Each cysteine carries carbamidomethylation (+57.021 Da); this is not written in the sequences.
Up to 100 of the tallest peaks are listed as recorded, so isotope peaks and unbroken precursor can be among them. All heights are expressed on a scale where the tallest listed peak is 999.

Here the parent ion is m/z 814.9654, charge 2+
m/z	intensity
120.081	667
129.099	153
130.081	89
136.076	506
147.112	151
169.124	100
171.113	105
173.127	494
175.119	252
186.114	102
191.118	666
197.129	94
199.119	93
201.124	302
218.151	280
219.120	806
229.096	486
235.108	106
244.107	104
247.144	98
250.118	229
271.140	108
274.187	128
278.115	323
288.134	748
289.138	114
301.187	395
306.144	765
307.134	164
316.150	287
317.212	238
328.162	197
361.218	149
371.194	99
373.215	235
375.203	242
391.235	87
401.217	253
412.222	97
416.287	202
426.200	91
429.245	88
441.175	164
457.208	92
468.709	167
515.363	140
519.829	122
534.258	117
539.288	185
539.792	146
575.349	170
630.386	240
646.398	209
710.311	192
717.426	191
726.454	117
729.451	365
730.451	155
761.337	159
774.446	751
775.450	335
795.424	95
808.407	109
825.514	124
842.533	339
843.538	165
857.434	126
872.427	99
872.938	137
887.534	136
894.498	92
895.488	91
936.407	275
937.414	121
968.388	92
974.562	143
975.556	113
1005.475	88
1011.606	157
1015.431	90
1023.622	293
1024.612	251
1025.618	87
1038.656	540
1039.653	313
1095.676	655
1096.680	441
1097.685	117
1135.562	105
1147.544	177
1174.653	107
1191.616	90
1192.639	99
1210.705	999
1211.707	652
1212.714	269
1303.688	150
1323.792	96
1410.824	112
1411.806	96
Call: AFSIDGPVLVDVVVAK
Estimated confidence: very high, 99%
Next best: none found
Modifications: none
Chemical formula: C76H125N17O22
Calculated monoisotopic mass: 1627.9185 Da
Precursor error: -1.4 ppm
Share of listed intensity explained: 46%
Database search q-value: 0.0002
Protein's organism: Escherichia coli
Order not shown by the fragments: A1-F2, P7-V8
Peak assignments: 147.112 y1; 218.151 y2; 317.212 y3; 416.287 y4; 515.363 y5; 630.386 y6; 729.451 y7; 842.533 y8; 1038.656 y10; 519.829 y10^2; 1095.676 y11; 1210.705 y12; 1323.792 y13; 1410.824 y14; 306.144 b3; 534.258 b5; 1411.806 b14; 201.124 y2-NH3; 825.514 y8-NH3; 288.134 b3-H2O; 401.217 b4-H2O; 191.118 a2; 316.150 int SID; 120.081 imm. F; 289.138 b3-H2O isotope; 730.451 y7 isotope; 843.538 y8 isotope; 1039.653 y10 isotope; 1096.680 y11 isotope; 1097.685 y11 2nd isotope; 1211.707 y12 isotope; 1212.714 y12 2nd isotope
Likely also present: FVQPGTQVYDLGCSLGAATLSVR, charge 3, m/z 813.75; its peaks: 175.119 y1; 247.144 b2; 274.187 y2; 361.218 y3; 375.203 b3; 575.349 y5; 717.426 y7; 774.446 y8; 887.534 y9; 974.562 y10; 1191.616 y12

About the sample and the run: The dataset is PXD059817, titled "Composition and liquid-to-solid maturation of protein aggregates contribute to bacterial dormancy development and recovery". Species: Escherichia coli. The sample: material: cells; extract: insoluble protein aggregates (detergent-washed pellet). The sample was digested using trypsin. These spectra were measured on Q Exactive HF.